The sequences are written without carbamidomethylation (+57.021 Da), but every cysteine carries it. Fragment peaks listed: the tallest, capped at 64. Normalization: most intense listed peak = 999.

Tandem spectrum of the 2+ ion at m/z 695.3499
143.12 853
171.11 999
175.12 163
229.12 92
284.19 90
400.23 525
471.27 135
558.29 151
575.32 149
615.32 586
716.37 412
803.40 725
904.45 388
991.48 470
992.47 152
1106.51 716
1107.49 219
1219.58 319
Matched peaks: 175.12 = y1, 400.23 = y3, 471.27 = y4, 558.29 = y5, 615.32 = y6, 716.37 = y7, 803.40 = y8, 904.45 = y9, 991.48 = y10, 1106.51 = y11, 1219.58 = y12, 171.11 = b2, 284.19 = b3, 143.12 = a2, 229.12 = internal LD
Ranking:
  AVLDSTSTGSAPQR | 0.50
  AVIDSTSTGSAPQR | 0.50
These differ only by I and L, which have the same mass.

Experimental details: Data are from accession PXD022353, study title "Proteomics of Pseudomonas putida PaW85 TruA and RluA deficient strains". Taxonomy: Pseudomonas putida KT2440. Conditions of this sample: strain: PaW85 (KT2440 isogenic); material: whole cells; genotype: wild type; medium: M9 glucose + casamino acids; time: mid-log phase. The proteins were cleaved with trypsin. For these measurements the instrument was LTQ Orbitrap XL.